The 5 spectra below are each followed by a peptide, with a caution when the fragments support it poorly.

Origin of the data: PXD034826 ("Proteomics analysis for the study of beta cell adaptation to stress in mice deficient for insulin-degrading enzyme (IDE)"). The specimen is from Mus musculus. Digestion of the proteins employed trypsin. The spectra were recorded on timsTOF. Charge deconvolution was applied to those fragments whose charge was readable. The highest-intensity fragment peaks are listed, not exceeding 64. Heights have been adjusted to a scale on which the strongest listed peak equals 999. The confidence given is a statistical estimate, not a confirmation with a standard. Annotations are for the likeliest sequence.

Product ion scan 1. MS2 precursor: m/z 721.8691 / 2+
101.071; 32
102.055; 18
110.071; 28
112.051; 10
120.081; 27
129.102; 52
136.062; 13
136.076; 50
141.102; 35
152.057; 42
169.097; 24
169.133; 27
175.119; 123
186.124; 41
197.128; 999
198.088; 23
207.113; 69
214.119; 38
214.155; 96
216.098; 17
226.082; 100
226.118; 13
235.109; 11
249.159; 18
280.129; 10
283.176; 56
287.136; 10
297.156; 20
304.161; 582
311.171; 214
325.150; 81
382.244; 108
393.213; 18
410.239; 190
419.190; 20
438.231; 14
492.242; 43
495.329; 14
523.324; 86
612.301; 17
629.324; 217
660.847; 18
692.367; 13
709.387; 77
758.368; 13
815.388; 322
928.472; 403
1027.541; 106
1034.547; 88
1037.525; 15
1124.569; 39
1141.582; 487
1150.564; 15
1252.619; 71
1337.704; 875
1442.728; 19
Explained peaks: -
Best hit: none found
Observed mass: 1441.724 Da

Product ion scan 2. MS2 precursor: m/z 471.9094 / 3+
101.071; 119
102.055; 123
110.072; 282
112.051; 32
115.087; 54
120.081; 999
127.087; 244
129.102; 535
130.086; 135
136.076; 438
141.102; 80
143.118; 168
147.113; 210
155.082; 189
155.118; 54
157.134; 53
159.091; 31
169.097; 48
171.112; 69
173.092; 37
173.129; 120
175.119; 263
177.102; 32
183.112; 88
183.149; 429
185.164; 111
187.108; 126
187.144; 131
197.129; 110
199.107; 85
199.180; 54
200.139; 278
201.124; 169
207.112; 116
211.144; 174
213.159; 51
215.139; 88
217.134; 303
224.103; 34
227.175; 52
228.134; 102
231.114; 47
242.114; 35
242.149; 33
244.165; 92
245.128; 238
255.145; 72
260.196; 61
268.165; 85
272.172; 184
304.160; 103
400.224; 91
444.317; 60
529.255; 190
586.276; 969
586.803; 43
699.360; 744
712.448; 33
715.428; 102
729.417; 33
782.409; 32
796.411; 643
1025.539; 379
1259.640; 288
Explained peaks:
- imm. E, 102.06
- imm. F, 120.08
- a2, 127.09
- b2, 155.08
- y1, 175.12
- b3-H2O, 224.10
- b3, 242.11
- y2, 304.16
- y6 2+, 400.22
- y9 2+, 586.80
- y6-NH3, 782.41
- y8, 1025.54
- y10, 1259.64
Best hit: GPSFPEPLREER (prob. 80%)
Observed mass: 1412.706 Da

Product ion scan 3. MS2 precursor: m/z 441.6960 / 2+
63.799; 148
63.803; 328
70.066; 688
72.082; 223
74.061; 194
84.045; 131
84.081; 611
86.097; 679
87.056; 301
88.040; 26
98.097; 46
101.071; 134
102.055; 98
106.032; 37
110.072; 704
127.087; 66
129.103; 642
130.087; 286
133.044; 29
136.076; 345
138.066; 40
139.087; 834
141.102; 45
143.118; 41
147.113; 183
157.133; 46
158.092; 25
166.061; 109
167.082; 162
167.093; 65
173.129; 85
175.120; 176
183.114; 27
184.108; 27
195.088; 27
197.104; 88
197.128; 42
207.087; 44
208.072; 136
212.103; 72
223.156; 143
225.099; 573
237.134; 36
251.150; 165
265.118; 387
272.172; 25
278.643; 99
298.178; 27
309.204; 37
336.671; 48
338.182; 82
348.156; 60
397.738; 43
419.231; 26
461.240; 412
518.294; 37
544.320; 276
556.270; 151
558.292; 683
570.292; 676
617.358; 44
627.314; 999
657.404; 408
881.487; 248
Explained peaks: -
Best hit: unknown
Observed mass: 881.377 Da

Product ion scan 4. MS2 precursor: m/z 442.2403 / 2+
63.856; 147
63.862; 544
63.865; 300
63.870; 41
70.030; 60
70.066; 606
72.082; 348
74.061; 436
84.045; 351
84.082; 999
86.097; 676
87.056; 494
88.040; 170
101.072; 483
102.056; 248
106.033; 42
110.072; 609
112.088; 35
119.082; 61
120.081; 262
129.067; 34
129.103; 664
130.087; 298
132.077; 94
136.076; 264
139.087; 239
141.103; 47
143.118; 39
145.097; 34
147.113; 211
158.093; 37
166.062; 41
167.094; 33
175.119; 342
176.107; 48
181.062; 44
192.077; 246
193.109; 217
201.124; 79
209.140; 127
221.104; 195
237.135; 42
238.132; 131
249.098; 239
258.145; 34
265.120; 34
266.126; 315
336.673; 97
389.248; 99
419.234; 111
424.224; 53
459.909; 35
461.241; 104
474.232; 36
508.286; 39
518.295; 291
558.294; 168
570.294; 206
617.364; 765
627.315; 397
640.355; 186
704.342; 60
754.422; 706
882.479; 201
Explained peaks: -
Best hit: unknown
Observed mass: 882.466 Da

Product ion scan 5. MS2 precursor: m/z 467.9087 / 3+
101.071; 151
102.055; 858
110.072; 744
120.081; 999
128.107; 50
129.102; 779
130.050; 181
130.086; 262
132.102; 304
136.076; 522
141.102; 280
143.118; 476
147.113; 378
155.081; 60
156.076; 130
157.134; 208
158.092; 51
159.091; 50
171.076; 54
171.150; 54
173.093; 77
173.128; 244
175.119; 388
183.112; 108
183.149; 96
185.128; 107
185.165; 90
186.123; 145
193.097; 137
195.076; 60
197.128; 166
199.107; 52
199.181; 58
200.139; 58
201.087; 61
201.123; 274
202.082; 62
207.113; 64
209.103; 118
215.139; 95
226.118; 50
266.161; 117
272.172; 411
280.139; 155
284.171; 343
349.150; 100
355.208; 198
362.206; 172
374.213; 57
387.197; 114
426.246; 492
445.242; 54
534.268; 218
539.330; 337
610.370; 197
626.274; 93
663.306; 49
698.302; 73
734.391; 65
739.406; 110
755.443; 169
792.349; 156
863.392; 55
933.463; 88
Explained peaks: -
Best hit: no peptide assigned
Observed mass: 1400.704 Da